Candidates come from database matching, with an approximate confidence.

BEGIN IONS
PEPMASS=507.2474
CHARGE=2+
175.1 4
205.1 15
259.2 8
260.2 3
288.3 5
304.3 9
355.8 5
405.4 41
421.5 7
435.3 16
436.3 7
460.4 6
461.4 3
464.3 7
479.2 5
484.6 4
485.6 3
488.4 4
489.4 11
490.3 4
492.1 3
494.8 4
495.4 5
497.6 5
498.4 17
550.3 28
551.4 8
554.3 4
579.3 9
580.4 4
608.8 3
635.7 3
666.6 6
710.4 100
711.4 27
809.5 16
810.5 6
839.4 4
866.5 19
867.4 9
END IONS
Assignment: FGVC[Carbamidomethyl]DFLR
Estimated confidence: confident
Lower-ranked matches: none close
Theoretical neutral mass: 1012.4800 Da
Intensity explained: 76%
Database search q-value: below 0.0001
Observed mass: 1012.480 Da
Residues whose order the peaks leave open: none
Peak annotations:
175.1: y1+
288.3: y2+
435.3: y3+
550.3: y4+
710.4: y5+
355.8: y5++
809.5: y6+
405.4: y6++
866.5: y7+
205.1: b2+
304.3: b3+
464.3: b4+
579.3: b5+
839.4: b7+
498.4: precursor-H2O++
580.4: b5+ iso1
711.4: y5+ iso1
810.5: y6+ iso1
867.4: y7+ iso1

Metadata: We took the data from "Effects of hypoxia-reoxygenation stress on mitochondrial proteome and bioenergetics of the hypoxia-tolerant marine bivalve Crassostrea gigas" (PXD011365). Material from Magallana gigas was analysed. The sample: material: gill mitochondria; extract: phosphoprotein-enriched mitochondrial proteins. Enzyme used for proteolysis: trypsin. Fragment tolerance: 0.5 m/z.